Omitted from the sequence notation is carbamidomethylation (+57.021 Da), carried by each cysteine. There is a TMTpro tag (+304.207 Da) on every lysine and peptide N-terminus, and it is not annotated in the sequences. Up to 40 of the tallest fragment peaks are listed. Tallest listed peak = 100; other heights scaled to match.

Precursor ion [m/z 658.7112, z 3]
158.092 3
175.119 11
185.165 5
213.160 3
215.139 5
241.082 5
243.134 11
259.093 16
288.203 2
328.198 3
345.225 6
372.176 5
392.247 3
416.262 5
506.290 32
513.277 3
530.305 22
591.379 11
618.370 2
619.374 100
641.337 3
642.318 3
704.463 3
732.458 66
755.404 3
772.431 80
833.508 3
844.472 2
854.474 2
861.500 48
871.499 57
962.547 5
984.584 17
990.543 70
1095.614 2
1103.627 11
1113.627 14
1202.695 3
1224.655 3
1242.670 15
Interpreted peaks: 619.374 [b3], 772.431 [y7], 990.543 [b6], 732.458 [b4], 871.499 [y8], 861.500 [b5], 506.290 [b2], 530.305 [y5], 984.584 [y9], 259.093 [int EE], 1242.670 [y11], 1113.627 [y10], 1103.627 [b7], 591.379 [a3], 243.134 [int LE], 175.119 [y1], 345.225 [y3], 241.082 [int EE-H2O], 962.547 [a6], 215.139 [int LE-CO], 185.165 [int LV-CO], 416.262 [y4], 372.176 [int LEE], 513.277 [y5-NH3], 755.404 [y7-NH3], 833.508 [a5], 704.463 [a4], 213.160 [int LV], 392.247 [b1], 1224.655 [y11-H2O], 328.198 [y3-NH3], 1202.695 [b8], 641.337 [y6-H2O], 642.318 [y6-NH3], 158.092 [y1-NH3], 288.203 [y2], 854.474 [y8-NH3], 1095.614 [y10-H2O], 844.472 [b5-NH3]
Leading candidate: SNLLEELVLENAGLR, probability 99%
Modifications: only the fixed ones
Elemental formula: C80[13C]7H149N21[15N]2O28
Matched intensity: 100%
Cleavages seen: 13 of 14
Protein match: Capping protein regulator and myosin 1 linker 1 (Carmil1, A0A8I6A2B1)
Protein positions: 245-259
Precursor neutral mass: 1973.112 Da
Order not fixed by the main ion series: L9-E10

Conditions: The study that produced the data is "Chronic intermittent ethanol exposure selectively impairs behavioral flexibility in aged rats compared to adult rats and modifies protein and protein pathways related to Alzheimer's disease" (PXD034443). This sample is of Rattus norvegicus origin. The sample: material: hippocampus; time: aged (70 weeks old at start); tmt mix: ethanol gavage and water gavage rats; fraction: 4. Proteins were digested with trypsin. MS instrument: Q Exactive HF.